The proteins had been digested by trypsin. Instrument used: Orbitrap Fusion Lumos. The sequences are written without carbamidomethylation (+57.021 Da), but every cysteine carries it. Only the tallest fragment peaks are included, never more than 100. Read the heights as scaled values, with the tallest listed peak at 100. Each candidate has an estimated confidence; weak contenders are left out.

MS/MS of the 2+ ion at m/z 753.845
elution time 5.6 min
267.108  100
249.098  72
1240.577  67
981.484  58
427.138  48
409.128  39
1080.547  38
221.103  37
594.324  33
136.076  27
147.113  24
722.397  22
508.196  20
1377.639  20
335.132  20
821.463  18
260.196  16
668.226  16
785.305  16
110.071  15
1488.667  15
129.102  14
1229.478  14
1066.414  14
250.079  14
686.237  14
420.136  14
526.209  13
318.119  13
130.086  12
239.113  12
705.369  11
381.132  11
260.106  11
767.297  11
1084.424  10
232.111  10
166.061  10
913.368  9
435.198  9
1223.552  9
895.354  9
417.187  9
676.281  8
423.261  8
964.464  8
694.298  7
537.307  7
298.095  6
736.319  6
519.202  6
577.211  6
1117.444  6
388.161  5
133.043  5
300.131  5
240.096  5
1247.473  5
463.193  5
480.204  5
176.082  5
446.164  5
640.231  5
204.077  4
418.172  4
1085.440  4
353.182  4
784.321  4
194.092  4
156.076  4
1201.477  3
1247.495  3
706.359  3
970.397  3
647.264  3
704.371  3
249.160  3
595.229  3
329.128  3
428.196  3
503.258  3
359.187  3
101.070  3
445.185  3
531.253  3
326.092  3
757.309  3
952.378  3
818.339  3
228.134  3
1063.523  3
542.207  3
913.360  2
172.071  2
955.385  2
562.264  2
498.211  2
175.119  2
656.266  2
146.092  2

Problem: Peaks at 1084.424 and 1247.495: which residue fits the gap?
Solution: The gap is 163.071, which matches tyrosine (Y), residue mass 163.063.

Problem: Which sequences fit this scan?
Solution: EHCVCVQGNYIK 99%

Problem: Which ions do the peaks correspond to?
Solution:
- 147.113: y1+
- 260.196: y2+
- 423.261: y3+
- 537.307: y4+
- 594.324: y5+
- 821.463: y7+
- 981.484: y8+
- 1080.547: y9+
- 1240.577: y10+
- 1377.639: y11+
- 267.108: b2+
- 427.138: b3+
- 526.209: b4+
- 686.237: b5+
- 785.305: b6+
- 913.368: b7+
- 970.397: b8+
- 1084.424: b9+
- 1247.495: b10+
- 129.102: y1-H2O+
- 130.086: y1-NH3+
- 353.182: y6-NH3++
- 964.464: y8-NH3+
- 1063.523: y9-NH3+
- 1223.552: y10-NH3+
- 249.098: b2-H2O+
- 409.128: b3-H2O+
- 508.196: b4-H2O+
- 668.226: b5-H2O+
- 767.297: b6-H2O+
- 895.354: b7-H2O+
- 952.378: b8-H2O+
- 1066.414: b9-H2O+
- 1229.478: b10-H2O+
- 239.113: a2+
- 498.211: a4+
- 757.309: a6+
- 172.071: int GN
- 228.134: int VQ
- 232.111: int CV-CO
- 260.106: int CV
- 298.095: int HC
- 300.131: int QGN
- 388.161: int CVQ
- 420.136: int CVC
- 445.185: int CVQG
- 463.193: int QGNY
- 519.202: int CVCV
- 101.070: Imm-Q
- 110.071: Imm-H
- 133.043: Imm-C(cam)
- 136.076: Imm-Y

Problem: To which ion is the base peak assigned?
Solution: mz=267.108; ion=b2+; description=the first 2 residues (EH), charge 1+